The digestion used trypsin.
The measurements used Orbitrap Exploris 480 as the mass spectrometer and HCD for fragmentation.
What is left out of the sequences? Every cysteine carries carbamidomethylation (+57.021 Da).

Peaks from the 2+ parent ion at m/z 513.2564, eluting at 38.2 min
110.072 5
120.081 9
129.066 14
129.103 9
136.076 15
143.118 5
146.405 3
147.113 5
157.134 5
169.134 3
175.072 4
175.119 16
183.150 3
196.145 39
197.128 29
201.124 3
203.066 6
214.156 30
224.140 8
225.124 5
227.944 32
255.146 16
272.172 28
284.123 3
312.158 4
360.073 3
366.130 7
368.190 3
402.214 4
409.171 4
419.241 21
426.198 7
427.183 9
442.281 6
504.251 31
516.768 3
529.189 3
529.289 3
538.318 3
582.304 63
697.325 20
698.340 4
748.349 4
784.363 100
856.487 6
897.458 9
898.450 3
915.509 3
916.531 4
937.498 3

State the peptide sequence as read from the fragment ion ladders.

Precursor m/z 513.2564, charge 2+, neutral mass 1024.498 Da.

The y series goes from the C-terminus, and its starting value is water plus a proton (19.018):
y1 175.119: +156.101 = R
y2 272.172: +97.053 = P
y3 419.241: +147.069 = F
y4 582.304: +163.063 = Y
y5 697.325: +115.021 = D
y6 784.363: +87.038 = S
From the last y ion to the whole peptide (MH+): 241.14 = maybe L/I + Q; order not shown

Sequence with mass gaps: [241.14]SDYFPR.

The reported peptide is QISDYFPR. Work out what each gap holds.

Gap 241.14 -> QI (241.143)
Peptide mass: 1024.498 Da (calculated).

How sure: 99%
Peak labels: 120.08 (immonium F), 136.08 (immonium Y), 175.07 (internal-SD-CO), 175.12 (y1), 201.12 (internal-IS), 203.07 (internal-SD), 214.16 (a2), 224.14 (b2-H2O), 225.12 (b2-NH3), 255.15 (y2-NH3), 272.17 (y2), 312.16 (b3-NH3), 366.13 (internal-SDY), 402.21 (y3-NH3), 419.24 (y3), 426.20 (b4-H2O), 427.18 (b4-NH3), 504.25 (prec-H2O^2), 582.30 (y4), 697.33 (y5), 784.36 (y6)